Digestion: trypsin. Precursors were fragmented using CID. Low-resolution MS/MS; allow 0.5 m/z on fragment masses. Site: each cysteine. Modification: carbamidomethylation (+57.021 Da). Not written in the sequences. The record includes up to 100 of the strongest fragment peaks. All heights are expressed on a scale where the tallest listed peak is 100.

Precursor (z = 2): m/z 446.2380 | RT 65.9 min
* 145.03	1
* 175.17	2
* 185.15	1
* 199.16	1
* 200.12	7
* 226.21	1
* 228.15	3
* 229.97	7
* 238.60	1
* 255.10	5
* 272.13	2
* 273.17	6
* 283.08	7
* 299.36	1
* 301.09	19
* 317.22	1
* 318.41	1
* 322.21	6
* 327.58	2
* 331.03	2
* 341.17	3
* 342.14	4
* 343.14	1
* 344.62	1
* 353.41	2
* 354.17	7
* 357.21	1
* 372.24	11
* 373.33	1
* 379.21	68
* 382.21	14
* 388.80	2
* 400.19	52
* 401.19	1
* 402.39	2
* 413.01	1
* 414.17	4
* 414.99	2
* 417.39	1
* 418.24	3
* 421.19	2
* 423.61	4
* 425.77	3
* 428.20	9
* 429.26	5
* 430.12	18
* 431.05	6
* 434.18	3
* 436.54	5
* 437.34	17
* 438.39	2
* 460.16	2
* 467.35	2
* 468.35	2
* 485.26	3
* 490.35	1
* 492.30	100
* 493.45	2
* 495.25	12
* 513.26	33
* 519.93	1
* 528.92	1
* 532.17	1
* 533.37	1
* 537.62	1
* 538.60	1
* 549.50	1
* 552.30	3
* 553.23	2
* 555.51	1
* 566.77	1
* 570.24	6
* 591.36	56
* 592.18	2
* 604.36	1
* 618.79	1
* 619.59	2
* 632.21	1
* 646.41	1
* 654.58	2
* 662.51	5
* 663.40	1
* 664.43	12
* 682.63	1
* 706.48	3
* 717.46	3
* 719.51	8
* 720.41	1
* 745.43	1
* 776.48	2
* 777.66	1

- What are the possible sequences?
  SPSQLGFR
Match confidence: 99%

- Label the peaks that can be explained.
  322.21 y(2); 379.21 y(3); 492.30 y(4); 354.17 y(6) 2+; 400.19 b(4); 513.26 b(5); 570.24 b(6); 717.46 b(7); 382.21 b(4)-H2O; 495.25 b(5)-H2O; 552.30 b(6)-H2O; 372.24 a(4); 485.26 a(5); 437.34 parent-H2O 2+; 401.19 b(4) M+1; 493.45 y(4) M+1